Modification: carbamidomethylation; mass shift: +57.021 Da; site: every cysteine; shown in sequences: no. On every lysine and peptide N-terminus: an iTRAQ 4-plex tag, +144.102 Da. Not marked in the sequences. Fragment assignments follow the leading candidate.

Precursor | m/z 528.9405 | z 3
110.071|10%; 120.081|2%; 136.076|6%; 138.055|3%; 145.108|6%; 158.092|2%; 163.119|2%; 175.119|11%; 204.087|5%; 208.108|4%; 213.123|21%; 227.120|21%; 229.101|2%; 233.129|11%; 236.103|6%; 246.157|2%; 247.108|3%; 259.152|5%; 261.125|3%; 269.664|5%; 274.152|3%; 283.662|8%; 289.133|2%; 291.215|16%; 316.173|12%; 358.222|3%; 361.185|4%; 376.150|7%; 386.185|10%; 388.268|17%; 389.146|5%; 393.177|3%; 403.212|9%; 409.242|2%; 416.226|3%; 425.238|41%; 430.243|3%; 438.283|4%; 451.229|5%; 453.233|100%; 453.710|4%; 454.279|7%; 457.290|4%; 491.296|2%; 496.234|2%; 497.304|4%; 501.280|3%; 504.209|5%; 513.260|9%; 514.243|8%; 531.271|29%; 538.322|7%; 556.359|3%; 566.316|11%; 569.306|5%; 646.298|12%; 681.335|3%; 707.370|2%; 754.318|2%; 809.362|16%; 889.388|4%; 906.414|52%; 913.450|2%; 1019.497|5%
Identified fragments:
y1 175.119
y3 403.212
y4 531.271
y5 646.298
y6 809.362
y7 906.414
y7^2 453.710
y8 1019.497
b2 259.152
b3 316.173
b4 453.233
b4^2 227.120
b5 566.316
b5^2 283.662
y1-NH3 158.092
y2-NH3 289.133
y3-NH3 386.185
y4-H2O 513.260
y4-NH3 514.243
y7-NH3 889.388
a4 425.238
a5 538.322
internal PM 229.101
internal PY-CO 233.129
internal PY 261.125
internal PYD 376.150
internal PYDQ 504.209
imm. H 110.071
imm. Y 136.076
intact tag 145.108
Candidate: GGGHILPYDQPMR
Estimated confidence: confident
Precursor mass error: -0.2 ppm
Intensity explained: 73%
Backbone bonds with an ion: 10 of 12
From protein: Probable serine carboxypeptidase CPVL (Cpvl, Q9D3S9)
Protein positions: 447-459
Measured neutral mass: 1583.800 Da

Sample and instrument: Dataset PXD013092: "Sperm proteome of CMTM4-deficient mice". Sample: Mus musculus. Sample conditions: material: sperm; itraq mix: Cmtm4 knockout and wild type. Digestion protease: trypsin. Instrument used: Q Exactive.